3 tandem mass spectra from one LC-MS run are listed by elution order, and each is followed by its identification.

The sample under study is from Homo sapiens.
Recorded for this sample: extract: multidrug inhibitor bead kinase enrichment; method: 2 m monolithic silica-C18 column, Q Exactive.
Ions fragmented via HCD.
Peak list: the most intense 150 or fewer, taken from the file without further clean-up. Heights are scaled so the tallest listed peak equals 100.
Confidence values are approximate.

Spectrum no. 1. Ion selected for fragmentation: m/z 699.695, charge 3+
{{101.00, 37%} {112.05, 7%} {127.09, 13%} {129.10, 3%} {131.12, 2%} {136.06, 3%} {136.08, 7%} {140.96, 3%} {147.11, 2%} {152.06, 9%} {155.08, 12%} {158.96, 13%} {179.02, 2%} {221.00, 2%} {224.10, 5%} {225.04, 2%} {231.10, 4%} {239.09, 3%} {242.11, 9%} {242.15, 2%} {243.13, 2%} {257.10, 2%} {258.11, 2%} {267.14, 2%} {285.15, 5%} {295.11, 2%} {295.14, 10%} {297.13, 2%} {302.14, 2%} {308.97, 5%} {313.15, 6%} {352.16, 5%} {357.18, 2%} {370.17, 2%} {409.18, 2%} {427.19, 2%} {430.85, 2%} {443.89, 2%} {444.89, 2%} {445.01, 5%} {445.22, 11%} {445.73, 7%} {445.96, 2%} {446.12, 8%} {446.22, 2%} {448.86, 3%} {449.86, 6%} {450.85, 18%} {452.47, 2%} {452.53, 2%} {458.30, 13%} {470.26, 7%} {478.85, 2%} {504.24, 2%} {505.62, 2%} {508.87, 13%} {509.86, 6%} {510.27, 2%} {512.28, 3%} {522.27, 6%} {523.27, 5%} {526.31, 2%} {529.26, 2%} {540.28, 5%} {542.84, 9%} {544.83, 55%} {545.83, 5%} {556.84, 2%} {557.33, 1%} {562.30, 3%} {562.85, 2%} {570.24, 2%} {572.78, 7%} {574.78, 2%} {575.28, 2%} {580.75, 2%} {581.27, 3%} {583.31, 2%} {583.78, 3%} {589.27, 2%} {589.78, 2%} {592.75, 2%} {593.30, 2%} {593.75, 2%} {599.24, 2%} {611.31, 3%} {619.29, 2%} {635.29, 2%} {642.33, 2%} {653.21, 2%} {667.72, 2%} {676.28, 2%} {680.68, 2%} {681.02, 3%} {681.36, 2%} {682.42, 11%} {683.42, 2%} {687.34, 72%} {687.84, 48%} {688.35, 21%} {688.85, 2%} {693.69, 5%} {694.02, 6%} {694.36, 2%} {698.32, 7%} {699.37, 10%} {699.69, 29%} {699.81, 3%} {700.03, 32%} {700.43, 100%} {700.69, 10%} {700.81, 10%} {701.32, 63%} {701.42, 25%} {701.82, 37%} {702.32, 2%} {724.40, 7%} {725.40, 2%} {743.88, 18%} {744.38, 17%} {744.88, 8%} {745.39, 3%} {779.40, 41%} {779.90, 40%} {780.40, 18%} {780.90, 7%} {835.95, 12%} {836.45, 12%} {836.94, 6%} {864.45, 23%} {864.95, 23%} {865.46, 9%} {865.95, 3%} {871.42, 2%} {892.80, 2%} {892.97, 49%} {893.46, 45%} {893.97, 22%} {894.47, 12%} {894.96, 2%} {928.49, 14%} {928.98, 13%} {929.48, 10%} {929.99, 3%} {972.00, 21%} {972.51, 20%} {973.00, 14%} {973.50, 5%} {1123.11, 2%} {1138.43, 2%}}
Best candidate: GPSAGGLAIPQSSSSSSRPPTR [90%]
Assigned peaks:
687.34	y_13 2+
892.97	y_18 2+
687.84	y_13 2+ iso1
893.46	y_18 2+ iso1
779.40	y_15 2+
779.90	y_15 2+ iso1
700.03	precursor 3+ iso1
699.69	precursor 3+
864.95	y_17 2+ iso1
864.45	y_17 2+
893.97	y_18 2+ iso2
972.00	y_20 2+
688.35	y_13 2+ iso2
743.88	y_14 2+
780.40	y_15 2+ iso2
744.38	y_14 2+ iso1
928.49	y_19 2+
127.09	a_2
928.98	y_19 2+ iso1
894.47	y_18 2+ iso3
155.08	b_2
835.95	y_16 2+
836.45	y_16 2+ iso1
295.14	b_4-H2O
929.48	y_19 2+ iso2
865.46	y_17 2+ iso2
242.11	b_3
744.88	y_14 2+ iso2
780.90	y_15 2+ iso3
724.40	b_9
470.26	y_4
522.27	b_7-H2O
313.15	b_4
694.02	precursor-H2O 3+ iso1
836.94	y_16 2+ iso2
224.10	b_3-H2O
285.15	a_4
693.69	precursor-H2O 3+
352.16	b_5-H2O
540.28	b_7
745.39	y_14 2+ iso3
611.31	b_8
681.02	y_21 3+ iso1
512.28	a_7
929.99	y_19 2+ iso3
694.36	precursor-H2O 3+ iso2
725.40	b_9 iso1
242.15	internal GLA
409.18	b_6-H2O
680.68	y_21 3+
370.17	b_5
688.85	y_13 2+ iso3
574.78	y_11 2+
593.30	b_8-H2O
575.28	y_11 2+ iso1
583.31	a_8
681.36	y_21 3+ iso2
427.19	b_6

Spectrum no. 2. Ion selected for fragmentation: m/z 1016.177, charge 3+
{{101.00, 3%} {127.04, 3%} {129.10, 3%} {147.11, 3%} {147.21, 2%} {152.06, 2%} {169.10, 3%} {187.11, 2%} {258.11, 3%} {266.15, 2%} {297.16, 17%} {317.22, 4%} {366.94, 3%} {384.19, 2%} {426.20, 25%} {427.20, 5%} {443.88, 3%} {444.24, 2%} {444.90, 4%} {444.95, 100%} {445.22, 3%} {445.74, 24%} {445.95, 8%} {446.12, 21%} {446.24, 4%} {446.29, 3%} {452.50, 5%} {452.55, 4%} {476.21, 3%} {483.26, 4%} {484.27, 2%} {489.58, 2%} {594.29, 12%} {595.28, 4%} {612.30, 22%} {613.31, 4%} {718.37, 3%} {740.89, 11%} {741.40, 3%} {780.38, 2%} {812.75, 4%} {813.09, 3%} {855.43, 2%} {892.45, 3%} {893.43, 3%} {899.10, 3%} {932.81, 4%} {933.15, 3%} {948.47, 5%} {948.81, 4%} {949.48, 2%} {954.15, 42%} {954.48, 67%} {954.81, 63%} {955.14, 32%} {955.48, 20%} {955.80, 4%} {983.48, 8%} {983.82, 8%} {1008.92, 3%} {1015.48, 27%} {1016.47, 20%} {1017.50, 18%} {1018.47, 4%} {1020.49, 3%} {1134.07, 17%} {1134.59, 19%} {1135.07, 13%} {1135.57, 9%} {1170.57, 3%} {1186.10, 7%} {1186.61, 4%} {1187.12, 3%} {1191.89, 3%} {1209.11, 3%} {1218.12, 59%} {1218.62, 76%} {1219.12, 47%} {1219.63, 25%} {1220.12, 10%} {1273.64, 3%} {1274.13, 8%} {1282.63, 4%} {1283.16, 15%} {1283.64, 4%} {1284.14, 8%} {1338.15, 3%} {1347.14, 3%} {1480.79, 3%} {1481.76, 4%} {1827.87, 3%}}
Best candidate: VSPAQEPAPLQTAM[+15.9949]EPQTTVVHNATDGIK [90%]
Assigned peaks:
1218.62	y_23 2+ iso1
1218.12	y_23 2+
1219.12	y_23 2+ iso2
426.20	internal PAQE
1219.63	y_23 2+ iso3
612.30	b_6
1134.07	y_21 2+
297.16	internal PAQ
594.29	b_6-H2O
740.89	y_14 2+
1274.13	y_24-NH3 2+
427.20	internal PAQE iso1
1282.63	y_24 2+
613.31	b_6 iso1
317.22	y_3
595.28	b_6-NH3
483.26	b_5
741.40	y_14 2+ iso1
1480.79	y_14
147.11	y_1
1020.49	y_19-NH3 2+
169.10	b_2-H2O
1209.11	y_23-H2O 2+
718.37	y_7
1338.15	y_25-NH3 2+
1273.64	b_13-NH3
1827.87	y_17
129.10	y_1-H2O
855.43	y_8
384.19	internal SPAQ
780.38	b_8
266.15	b_3-H2O
187.11	b_2

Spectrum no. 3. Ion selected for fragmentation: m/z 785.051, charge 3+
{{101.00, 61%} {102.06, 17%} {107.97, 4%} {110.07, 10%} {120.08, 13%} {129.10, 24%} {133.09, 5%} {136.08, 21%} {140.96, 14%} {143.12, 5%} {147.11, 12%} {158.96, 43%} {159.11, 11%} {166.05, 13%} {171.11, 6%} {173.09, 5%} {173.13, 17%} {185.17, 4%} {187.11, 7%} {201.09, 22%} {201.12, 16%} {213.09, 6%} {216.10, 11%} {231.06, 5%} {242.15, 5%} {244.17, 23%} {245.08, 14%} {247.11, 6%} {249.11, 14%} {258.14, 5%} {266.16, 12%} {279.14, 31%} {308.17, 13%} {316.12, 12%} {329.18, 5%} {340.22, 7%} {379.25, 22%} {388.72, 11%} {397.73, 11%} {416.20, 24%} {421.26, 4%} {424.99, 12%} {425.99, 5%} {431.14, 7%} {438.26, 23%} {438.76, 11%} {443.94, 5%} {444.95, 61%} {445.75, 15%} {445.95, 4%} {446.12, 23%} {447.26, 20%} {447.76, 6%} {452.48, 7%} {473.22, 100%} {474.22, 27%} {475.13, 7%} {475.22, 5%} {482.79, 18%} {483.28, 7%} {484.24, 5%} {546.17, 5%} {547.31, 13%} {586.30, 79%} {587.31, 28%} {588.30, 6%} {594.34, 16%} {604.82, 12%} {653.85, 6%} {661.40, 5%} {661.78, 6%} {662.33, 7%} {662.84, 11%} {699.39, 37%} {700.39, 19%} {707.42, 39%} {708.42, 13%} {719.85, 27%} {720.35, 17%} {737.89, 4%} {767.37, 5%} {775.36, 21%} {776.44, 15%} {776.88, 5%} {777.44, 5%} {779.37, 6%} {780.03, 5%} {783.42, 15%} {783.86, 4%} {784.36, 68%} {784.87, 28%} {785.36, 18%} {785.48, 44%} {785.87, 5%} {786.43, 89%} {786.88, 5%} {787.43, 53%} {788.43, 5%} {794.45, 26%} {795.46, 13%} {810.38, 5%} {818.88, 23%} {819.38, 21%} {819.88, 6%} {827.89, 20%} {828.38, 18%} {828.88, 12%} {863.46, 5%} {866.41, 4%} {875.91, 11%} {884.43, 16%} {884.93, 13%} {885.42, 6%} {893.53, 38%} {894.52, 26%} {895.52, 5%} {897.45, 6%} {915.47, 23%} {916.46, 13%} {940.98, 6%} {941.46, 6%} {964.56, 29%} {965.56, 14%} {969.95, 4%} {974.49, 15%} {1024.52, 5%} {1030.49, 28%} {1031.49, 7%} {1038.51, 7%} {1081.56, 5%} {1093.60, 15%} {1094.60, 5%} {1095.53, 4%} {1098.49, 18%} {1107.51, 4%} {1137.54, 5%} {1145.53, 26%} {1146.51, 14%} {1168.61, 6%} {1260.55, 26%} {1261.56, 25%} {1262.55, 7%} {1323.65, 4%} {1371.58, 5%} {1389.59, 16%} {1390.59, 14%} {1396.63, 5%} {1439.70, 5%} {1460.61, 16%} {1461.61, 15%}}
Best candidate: KHISQISVAEDDDESLLGHLM[+15.9949] [99%]
Assigned peaks:
473.22	y_4
586.30	y_5
707.42	b_6
893.53	b_8
699.39	y_6
279.14	y_2
964.56	b_9
587.31	y_5 iso1
1030.49	y_9
719.85	b_13 2+
474.22	y_4 iso1
1260.55	y_11
794.45	b_7
1145.53	y_10
894.52	b_8 iso1
1261.56	y_11 iso1
416.20	y_3
818.88	b_15-H2O 2+
915.47	y_8
438.26	b_8-H2O 2+
201.09	internal AE
379.25	b_3
819.38	b_15-H2O 2+ iso1
775.36	b_14-H2O 2+
827.89	b_15 2+
447.26	b_8 2+
482.79	b_9 2+
102.06	imm(E)
720.35	b_13 2+ iso1
173.13	internal IS-CO
1460.61	y_13
1389.59	y_12
594.34	b_5
884.43	b_16 2+
201.12	internal IS
1093.60	b_10
1461.61	y_13 iso1
776.44	b_7-H2O
245.08	internal ED
1390.59	y_12 iso1
965.56	b_9 iso1
547.31	b_10 2+
166.05	y_1
708.42	b_6 iso1
884.93	b_16 2+ iso1
308.17	internal LGH
795.46	b_7 iso1
604.82	b_11 2+
316.12	internal AED
266.16	b_2
388.72	b_7-H2O 2+
216.10	internal SQ
438.76	b_8-H2O 2+ iso1
397.73	b_7 2+
875.91	b_16-NH3 2+
159.11	internal SV-CO
110.07	imm(H)
483.28	b_9 2+ iso1
1031.49	y_9 iso1
662.33	b_12 2+
475.13	internal EDDD
431.14	internal AEDD
187.11	internal SV
171.11	internal VA
885.42	b_16 2+ iso2
447.76	b_8 2+ iso1
940.98	b_17 2+
819.88	b_15-H2O 2+ iso2
897.45	y_8-H2O
779.37	precursor-NH3 3+
588.30	y_5 iso2
1371.58	y_12-H2O
1094.60	b_10 iso1
777.44	b_7-H2O iso1
242.15	internal QI
173.09	internal AE-CO
143.12	internal VA-CO
895.52	b_8 iso2
1396.63	y_13-CH4SO
475.22	y_4 iso2
231.06	internal DD
329.18	internal ISQ
421.26	internal LLGH
1323.65	b_12